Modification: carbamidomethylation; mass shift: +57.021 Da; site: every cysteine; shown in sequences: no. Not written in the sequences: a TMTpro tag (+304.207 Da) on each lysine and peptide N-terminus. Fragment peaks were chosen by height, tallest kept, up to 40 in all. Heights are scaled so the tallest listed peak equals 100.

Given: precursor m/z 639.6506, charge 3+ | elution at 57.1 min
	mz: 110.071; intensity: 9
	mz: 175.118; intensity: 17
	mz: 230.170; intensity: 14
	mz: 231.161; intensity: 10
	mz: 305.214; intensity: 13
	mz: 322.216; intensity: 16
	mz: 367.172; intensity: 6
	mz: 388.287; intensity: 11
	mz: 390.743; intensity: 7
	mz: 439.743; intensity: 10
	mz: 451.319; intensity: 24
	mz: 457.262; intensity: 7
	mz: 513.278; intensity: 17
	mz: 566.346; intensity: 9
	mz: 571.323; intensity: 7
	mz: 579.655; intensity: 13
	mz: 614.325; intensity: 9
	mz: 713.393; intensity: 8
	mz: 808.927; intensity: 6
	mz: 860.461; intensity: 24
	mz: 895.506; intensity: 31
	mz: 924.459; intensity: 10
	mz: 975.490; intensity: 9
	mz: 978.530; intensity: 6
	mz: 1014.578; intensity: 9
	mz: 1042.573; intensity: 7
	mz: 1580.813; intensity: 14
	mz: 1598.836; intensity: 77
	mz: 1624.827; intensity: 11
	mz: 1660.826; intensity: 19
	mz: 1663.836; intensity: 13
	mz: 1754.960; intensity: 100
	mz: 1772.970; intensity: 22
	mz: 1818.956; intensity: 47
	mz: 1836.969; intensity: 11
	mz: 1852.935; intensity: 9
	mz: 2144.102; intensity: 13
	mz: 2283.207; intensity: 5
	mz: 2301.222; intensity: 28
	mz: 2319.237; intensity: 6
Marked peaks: y1 = 175.118; y8 = 924.459; b1^2 = 231.161; y5-CH4SO = 513.278; y6-CH4SO = 614.325; b3-H3PO4^2 = 322.216; b4-H2O = 860.461; b4-H3PO4^2 = 390.743; b5-H3PO4 = 895.506; b5-H2O = 975.490; b6-H3PO4 = 1042.573; b7-H3PO4^2 = 571.323; a3 = 713.393; H immonium = 110.071; intact tag = 305.214
Rank 1: RLS[+79.9663]HDFVTPAM[+15.9949]SR, confident, 99%
PTMs: phosphorylation on S3 and oxidation on M11
Formula: C73[13C]7H131N22[15N]2O26PS
Bonds covered: 3 of 12
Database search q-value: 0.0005
From protein: Borealin (Cdca8, Q8BHX3)
Species: Mus musculus
Order taken from the database: L2-D5, F6-S12

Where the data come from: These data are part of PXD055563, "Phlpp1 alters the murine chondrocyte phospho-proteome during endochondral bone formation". Derived from Mus musculus. Enzymatic digestion was performed using trypsin. Acquisition instrument: Orbitrap Fusion Lumos.